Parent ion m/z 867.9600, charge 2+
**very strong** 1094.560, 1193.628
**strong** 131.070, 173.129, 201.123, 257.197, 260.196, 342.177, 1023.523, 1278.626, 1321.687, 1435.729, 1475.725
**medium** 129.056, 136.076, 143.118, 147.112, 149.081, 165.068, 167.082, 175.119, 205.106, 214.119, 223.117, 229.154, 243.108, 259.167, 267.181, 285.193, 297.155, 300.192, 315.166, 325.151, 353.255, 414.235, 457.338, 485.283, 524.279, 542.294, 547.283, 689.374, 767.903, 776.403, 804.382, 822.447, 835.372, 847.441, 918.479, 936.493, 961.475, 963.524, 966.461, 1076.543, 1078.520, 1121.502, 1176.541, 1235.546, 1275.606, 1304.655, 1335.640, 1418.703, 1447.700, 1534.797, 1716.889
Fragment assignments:
* 1094.56 = y10
* 1193.63 = y11
* 1435.73 = y13
* 201.12 = b2
* 173.13 = a2
* 1023.52 = y9
* 1475.73 = b14
* 260.20 = y2
* 342.18 = internal VNQ
* 1321.69 = y12
* 767.90 = y14 2+
* 243.11 = internal NQ
* 918.48 = y8-H2O
* 147.11 = y1
* 1534.80 = y14
* 300.19 = b3
* 822.45 = y7
* 542.29 = b5
* 1418.70 = y13-NH3
* 1076.54 = y10-H2O
* 936.49 = y8
* 214.12 = internal VN
* 1304.66 = y12-NH3
* 414.24 = b4
* 524.28 = b5-H2O
* 136.08 = imm. Y
Top candidate: TVVNQVASNGYRADLK, firm, 99%
Mods: none
Elemental formula: C74H123N23O25
Precursor mass error: -0.3 ppm
Share of listed intensity explained: 61%
Backbone bonds with an ion: 10 of 15
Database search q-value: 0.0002
Neutral mass: 1733.905 Da

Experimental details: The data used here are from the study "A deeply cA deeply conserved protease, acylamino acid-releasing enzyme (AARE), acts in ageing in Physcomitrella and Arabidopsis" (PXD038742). Protonema extracts; anti-GFP (GFP-Trap) immunoprecipitation of Citrine-tagged AARE; SDS-PAGE band excision or on-bead trypsin digestion, C18 StageTips; nanoLC-MS/MS on Orbitrap Q Exactive Plus; Mascot and MaxQuant label-free quantification. Sample details: organism: Physcomitrella patens. Digestion was done with trypsin.